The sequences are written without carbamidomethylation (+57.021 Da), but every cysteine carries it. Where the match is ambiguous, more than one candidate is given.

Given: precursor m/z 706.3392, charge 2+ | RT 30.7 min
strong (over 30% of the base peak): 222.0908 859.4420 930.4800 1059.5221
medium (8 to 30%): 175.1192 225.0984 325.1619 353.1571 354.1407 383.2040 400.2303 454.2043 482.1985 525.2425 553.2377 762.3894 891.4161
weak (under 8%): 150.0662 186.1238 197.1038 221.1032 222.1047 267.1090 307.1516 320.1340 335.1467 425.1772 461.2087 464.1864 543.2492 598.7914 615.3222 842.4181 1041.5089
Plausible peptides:
1) GASHEAPFSQPQR, probability 99%
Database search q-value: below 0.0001; Observed mass: 1410.664 Da; Order taken from the database: G1-S3, S9-Q10, P11-Q12
Fragment ions: 859.4420 = y7, 930.4800 = y8, 1059.5221 = y9, 482.1985 = b5, 553.2377 = b6, 353.1571 = b4, 225.0984 = int(SH), 383.2040 = y3-17, 325.1619 = a4, 354.1407 = int(SHE), 762.3894 = y6, 454.2043 = a5, 525.2425 = a6, 175.1192 = y1, 400.2303 = y3, 335.1467 = b4-18, 267.1090 = int(HE), 425.1772 = int(ASHE), 615.3222 = y5, 842.4181 = y7-17, 1041.5089 = y9-18, 197.1038 = int(SH-28), 464.1864 = b5-18, 598.7914 = y10(2+)

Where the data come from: Sample organism: Cajanus cajan. Enzyme: trypsin. Acquisition instrument: Q Exactive HF.